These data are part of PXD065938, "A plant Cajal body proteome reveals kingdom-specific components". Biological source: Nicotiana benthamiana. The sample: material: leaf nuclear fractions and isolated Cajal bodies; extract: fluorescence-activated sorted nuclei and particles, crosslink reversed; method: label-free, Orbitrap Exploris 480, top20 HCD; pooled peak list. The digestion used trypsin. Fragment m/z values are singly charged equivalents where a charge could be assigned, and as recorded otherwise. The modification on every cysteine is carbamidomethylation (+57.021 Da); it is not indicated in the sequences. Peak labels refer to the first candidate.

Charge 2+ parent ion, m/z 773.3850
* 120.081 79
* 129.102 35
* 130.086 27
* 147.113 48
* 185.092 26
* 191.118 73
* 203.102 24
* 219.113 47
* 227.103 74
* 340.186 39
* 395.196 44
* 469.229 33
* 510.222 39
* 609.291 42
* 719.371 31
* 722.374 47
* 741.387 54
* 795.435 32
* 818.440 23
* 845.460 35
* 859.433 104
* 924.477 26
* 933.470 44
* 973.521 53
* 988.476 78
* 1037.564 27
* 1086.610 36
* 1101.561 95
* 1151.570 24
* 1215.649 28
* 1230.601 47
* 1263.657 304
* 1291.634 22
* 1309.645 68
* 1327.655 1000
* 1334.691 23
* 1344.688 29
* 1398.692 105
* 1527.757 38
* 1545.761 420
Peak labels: 120.081 imm. F, 129.102 y1-H2O, 130.086 y1-NH3, 147.113 y1, 191.118 a2, 219.113 b2, 227.103 int(PE), 340.186 int(PEL), 395.196 y3, 469.229 int(PELE), 510.222 y4, 609.291 y5, 719.371 int(PELEHL), 722.374 y6, 741.387 parent-CH4SO++, 795.435 y7-CH4SO, 859.433 y7, 924.477 y8-CH4SO, 988.476 y8, 1037.564 y9-CH4SO, 1101.561 y9, 1151.570 b10, 1230.601 y10, 1263.657 y11-CH4SO, 1309.645 y11-H2O, 1327.655 y11, 1334.691 y12-CH4SO, 1398.692 y12, 1545.761 parent
Peptide call: FAPELEHLVDM[+15.9949]TK [0.99]
Calculated mass: 1544.7545 Da | Explained intensity: 90% | Bonds covered: 11 of 12